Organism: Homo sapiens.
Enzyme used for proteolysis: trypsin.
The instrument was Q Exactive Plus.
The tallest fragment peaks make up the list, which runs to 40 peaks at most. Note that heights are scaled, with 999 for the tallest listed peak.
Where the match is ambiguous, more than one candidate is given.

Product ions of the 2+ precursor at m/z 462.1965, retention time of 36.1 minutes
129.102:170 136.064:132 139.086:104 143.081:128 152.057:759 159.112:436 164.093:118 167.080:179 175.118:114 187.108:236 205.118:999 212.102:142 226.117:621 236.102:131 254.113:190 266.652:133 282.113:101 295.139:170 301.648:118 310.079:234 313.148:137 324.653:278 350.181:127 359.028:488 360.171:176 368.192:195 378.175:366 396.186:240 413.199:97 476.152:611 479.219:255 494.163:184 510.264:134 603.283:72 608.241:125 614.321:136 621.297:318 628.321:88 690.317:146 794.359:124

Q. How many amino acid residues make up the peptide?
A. Its length is 9 residues.

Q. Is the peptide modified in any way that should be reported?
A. Affirmative: phosphorylation on S3.

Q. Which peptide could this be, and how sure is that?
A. AAS(ph)PSPQSV
Confidence: confident, 98%
Could also be: -

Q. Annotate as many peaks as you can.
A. 143.08 -> b2 | 187.11 -> y2-18 | 205.12 -> y2 | 212.10 -> b3-98 | 295.14 -> internal SPQ-18 | 310.08 -> b3 | 313.15 -> internal SPQ | 396.19 -> b5-98 | 413.20 -> y4-17 | 476.15 -> b5-18 | 494.16 -> b5 | 621.30 -> b7-98

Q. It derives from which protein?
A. Serine/arginine repetitive matrix protein 1 (SRRM1, Q8IYB3), residues 736 to 744.

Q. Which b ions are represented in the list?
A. b2, b3 and b5.

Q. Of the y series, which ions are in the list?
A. y2.